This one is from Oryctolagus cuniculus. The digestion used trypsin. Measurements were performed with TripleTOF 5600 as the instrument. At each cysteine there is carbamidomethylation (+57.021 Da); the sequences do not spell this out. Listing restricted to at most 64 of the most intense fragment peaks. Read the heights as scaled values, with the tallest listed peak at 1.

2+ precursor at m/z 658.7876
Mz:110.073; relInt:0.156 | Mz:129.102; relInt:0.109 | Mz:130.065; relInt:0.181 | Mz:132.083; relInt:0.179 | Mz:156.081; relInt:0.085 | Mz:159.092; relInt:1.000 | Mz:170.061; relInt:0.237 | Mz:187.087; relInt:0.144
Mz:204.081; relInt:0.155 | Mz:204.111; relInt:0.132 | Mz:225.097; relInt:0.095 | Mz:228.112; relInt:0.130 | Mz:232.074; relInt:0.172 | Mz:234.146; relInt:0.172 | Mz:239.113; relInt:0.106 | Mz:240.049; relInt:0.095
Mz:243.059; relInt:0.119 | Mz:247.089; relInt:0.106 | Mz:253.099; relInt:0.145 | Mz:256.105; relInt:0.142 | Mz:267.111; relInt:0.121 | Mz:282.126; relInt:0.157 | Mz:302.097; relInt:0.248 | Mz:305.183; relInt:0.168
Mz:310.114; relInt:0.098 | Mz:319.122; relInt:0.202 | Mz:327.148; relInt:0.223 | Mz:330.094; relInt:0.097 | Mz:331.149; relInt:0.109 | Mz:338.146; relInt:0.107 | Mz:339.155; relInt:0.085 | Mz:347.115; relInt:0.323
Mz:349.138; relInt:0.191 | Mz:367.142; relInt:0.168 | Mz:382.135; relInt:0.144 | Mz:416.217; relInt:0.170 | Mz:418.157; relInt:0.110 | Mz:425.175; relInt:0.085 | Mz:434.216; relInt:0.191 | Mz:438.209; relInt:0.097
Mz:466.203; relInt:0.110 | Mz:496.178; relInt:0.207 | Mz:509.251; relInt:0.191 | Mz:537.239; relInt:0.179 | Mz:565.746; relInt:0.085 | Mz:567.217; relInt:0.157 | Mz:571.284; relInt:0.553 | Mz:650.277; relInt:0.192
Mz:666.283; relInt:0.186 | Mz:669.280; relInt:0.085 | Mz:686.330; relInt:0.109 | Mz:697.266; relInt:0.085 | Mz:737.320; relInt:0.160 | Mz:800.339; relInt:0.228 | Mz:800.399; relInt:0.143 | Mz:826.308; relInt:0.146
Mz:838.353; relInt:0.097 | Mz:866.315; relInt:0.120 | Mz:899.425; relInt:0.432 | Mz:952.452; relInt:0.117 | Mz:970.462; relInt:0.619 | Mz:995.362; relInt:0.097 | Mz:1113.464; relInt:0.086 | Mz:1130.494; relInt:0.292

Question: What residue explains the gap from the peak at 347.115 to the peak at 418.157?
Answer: Observed difference: 71.042. Matching residue: alanine (A). Residue mass: 71.037.

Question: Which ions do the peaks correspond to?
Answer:
  234.146 y2 +SK
  305.183 y3 +A
  571.284 y5 +HE
  899.425 y8 +VND
  970.462 y9 +A
  1130.494 y10 +C
  565.746 y10++
  347.115 b2 +WC
  418.157 b3 +A
  129.102 y1-H2O
  416.217 y4-H2O
  669.280 y6-NH3
  952.452 y9-H2O
  1113.464 y10-NH3
  866.315 b7-NH3
  995.362 b8-NH3
  319.122 a2
  650.277 prec-NH3++
  204.081 CA-CO internal
  232.074 CA internal
  239.113 HE-CO internal
  267.111 HE internal
  338.146 HEA internal
  382.135 DHE internal
  466.203 VNDH internal
  496.178 NDHE internal
  110.073 H immonium
  159.092 W immonium

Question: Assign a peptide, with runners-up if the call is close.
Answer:
1. WCAVNDHEASK (confidence 99%)